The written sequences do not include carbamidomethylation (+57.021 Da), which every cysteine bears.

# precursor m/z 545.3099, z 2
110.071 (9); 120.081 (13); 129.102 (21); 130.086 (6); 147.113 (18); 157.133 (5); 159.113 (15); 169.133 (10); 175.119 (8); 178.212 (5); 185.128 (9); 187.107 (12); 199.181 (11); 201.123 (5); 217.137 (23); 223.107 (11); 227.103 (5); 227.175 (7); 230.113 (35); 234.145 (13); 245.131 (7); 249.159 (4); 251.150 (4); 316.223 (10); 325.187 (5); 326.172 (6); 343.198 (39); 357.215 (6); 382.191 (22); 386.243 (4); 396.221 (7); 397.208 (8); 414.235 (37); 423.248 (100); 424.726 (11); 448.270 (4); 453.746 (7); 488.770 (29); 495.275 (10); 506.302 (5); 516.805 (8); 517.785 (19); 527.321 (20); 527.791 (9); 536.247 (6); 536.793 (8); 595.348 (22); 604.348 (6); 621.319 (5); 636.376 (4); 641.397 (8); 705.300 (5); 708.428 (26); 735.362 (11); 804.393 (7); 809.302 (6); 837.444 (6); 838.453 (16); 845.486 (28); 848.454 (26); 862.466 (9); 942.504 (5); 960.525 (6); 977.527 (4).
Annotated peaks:
- y1 +K, 147.113
- y2 +S, 234.145
- y5 +FTI, 595.348
- y6 +I, 708.428
- y7 +H, 845.486
- y7++, 423.248
- y8++ +M, 488.770
- b2 +LM, 245.131
- b3 +H, 382.191
- b4 +I, 495.275
- y1-H2O, 129.102
- y1-NH3, 130.086
- a2, 217.137
- precursor-NH3++, 536.793
- int(IS), 201.123
- int(HI), 251.150
- H immonium, 110.071
- F immonium, 120.081
Top candidate: LMHIFTISK, very high
PTMs: none | Molecular formula: C51H84N12O12S | Calculated monoisotopic mass: 1088.6052 Da | Backbone bonds with an ion: 6 of 8 | Stretches of unproven order: F5-I7

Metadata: Recorded for this sample: run type: standard. The method of fragmentation was HCD. No biological sample was used; the peptides were synthesised.